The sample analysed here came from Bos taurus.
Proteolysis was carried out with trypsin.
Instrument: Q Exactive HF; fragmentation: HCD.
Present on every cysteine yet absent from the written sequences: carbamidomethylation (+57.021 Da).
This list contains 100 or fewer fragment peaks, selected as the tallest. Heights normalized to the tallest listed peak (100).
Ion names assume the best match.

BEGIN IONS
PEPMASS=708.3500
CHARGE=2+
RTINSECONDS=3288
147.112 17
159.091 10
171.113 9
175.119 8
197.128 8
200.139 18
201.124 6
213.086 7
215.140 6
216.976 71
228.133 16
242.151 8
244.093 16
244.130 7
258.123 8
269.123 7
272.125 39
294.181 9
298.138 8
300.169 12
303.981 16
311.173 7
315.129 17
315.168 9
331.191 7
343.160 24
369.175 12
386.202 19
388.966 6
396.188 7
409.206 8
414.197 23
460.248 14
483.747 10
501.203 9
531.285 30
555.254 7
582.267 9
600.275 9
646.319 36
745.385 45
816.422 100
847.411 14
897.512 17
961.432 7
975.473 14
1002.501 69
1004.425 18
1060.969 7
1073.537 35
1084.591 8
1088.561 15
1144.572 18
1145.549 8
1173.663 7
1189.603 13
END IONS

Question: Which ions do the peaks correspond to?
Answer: 147.112 [y1], 460.248 [y4], 531.285 [y5], 646.319 [y6], 745.385 [y7], 816.422 [y8], 1002.501 [y9], 1073.537 [y10], 1144.572 [y11], 272.125 [b3], 343.160 [b4], 414.197 [b5], 600.275 [b6], 386.202 [y3-NH3], 396.188 [b5-H2O], 582.267 [b6-H2O], 244.130 [a3], 315.168 [a4], 171.113 [int VA], 242.151 [int VAA], 244.093 [int DAG], 258.123 [int AW], 159.091 [immonium W]

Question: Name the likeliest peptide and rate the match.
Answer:
#1 GDVAAWAVDAGQQK [99%]

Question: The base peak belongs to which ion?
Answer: The annotation at m/z 816.422 is y8, which stands for the last 8 residues (AVDAGQQK), charge 1+.

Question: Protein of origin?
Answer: Thyrotropin releasing hormone (A0A2V2), residues 247 to 260; the same sequence is also encoded elsewhere (other genes: 1).

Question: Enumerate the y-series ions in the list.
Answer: y1, y4, y5, y6, y7, y8, y9, y10 and y11.